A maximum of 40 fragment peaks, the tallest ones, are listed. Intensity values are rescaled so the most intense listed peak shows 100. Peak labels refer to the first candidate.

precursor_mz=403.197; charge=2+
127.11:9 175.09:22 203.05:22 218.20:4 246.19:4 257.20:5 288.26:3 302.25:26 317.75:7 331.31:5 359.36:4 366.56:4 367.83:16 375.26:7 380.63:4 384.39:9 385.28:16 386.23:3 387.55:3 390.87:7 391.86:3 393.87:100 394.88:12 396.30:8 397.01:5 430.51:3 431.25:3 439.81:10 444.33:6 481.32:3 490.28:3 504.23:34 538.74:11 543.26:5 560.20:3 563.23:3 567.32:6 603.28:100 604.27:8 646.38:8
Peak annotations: 175.09 = y1+ or a2+, 203.05 = b2+, 246.19 = y2+, 302.25 = b3+ or y5++, 367.83 = y6++, 375.26 = y3+, 393.87 = p-H2O++, 431.25 = b4+, 504.23 = y4+, 560.20 = b5+, 603.28 = y5+, 604.27 = y5+ isotope
Sequence: AMVEEAR [near certain, 99%]
Modified residues: none
Calculated mass: 804.3800 Da
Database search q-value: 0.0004
Precursor neutral mass: 804.379 Da
Residues the ladder does not order: A6-R7

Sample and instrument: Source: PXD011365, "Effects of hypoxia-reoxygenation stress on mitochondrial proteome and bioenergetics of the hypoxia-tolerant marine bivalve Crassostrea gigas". Derived from Magallana gigas. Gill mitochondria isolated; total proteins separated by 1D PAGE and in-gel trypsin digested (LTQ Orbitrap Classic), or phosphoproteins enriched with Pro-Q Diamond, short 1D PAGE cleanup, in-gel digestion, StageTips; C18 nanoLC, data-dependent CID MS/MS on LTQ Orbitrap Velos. Sample details: material: gill mitochondria; extract: phosphoprotein-enriched mitochondrial proteins. Protease used: trypsin. Fragment m/z values are accurate only to about 0.5.